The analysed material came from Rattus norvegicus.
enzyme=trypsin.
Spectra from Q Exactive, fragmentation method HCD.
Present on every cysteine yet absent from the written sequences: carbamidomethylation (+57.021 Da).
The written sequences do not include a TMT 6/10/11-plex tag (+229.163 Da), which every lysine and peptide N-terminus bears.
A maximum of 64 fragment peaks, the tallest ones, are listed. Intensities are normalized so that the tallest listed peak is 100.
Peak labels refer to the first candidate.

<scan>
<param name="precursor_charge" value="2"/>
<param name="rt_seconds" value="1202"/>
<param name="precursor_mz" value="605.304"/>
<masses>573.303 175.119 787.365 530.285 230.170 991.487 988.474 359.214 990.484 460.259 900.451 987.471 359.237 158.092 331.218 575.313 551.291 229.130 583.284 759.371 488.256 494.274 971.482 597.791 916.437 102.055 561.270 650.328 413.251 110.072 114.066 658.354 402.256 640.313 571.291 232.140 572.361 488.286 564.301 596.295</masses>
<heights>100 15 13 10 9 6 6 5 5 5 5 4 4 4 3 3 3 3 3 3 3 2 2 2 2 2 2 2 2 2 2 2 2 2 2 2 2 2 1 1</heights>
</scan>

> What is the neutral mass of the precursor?
Evaluating 2 × (m/z − 1.00728) gives 1208.593 Da.

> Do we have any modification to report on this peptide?
Yes, the peptide has oxidation on M3.

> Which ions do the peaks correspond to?
175.119 [y(1)], 359.237 [y(3)], 488.286 [y(4)], 575.313 [y(5)], 359.214 [b(1)], 488.256 [b(2)], 158.092 [y(1)-17], 229.130 [y(2)-17], 658.354 [y(6)-64], 571.291 [b(3)-64], 787.365 [b(5)-64], 900.451 [b(6)-64], 331.218 [a(1)], 460.259 [a(2)], 573.303 [precursor-64^2], 596.295 [precursor-18^2], 102.055 [E immonium], 230.170 [whole tag]

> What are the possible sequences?
EEM[+15.9949]SELAR, probability 99%